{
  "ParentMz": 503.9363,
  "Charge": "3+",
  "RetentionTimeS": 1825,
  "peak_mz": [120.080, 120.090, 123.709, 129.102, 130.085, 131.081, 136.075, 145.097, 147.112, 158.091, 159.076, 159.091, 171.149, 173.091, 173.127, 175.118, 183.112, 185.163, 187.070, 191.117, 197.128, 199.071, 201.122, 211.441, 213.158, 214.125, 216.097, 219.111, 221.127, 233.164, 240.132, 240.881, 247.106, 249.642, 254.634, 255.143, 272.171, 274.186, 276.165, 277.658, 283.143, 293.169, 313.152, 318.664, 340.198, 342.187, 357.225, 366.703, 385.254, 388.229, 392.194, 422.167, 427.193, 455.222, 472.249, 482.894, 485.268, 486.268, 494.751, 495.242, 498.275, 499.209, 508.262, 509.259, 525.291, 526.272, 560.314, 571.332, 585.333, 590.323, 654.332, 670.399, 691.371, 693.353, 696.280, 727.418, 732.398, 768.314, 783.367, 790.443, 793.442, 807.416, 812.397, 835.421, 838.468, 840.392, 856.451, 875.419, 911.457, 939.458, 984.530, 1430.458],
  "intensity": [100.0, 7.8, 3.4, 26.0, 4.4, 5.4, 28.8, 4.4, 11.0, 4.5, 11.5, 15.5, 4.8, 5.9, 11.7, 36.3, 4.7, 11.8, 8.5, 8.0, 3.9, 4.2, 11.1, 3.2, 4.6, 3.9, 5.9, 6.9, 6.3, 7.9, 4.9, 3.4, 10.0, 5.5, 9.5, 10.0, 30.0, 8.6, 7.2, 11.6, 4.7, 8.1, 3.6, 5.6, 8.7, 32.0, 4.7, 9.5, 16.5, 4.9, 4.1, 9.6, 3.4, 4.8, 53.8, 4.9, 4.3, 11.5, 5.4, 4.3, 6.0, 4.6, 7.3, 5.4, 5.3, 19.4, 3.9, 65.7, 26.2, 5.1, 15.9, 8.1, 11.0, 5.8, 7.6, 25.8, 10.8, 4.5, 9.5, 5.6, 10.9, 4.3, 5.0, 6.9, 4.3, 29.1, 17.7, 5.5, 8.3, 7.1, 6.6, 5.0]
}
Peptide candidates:
1) RGQPSQEGVWIPR (prob. 0.99)
Precursor mass error: +1.5 ppm | Intensity explained: 39% | Organism: Caenorhabditis elegans | Measured neutral mass: 1508.787 Da | Residues whose order the peaks leave open: R1-Q3, P4-S5
Assignments: y1-NH3 = 158.091, immonium W = 159.091, y1 = 175.118, b5-H2O^2 = 254.634, y2-NH3 = 255.143, y2 = 272.171, y4-NH3^2 = 277.658, int QPS = 313.152, b6-H2O^2 = 318.664, b3 = 342.187, y3 = 385.254, b7^2 = 392.194, a5 = 498.275, int PSQEG = 499.209, b5-H2O = 508.262, b5 = 526.272, y4 = 571.332, b6 = 654.332, y5 = 670.399, y6 = 727.418, b7 = 783.367, a8 = 812.397, b8 = 840.392, y7 = 856.451, b9 = 939.458, y8 = 984.530

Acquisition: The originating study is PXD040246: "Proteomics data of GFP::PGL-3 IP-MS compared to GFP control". Organism: Caenorhabditis elegans. Conditions of this sample: material: embryos; treatment: heat stress (26 °C); extract: GFP-Trap immunoprecipitation. The proteins were cleaved with trypsin. Mass spectrometer Orbitrap Exploris 480, fragmentation HCD.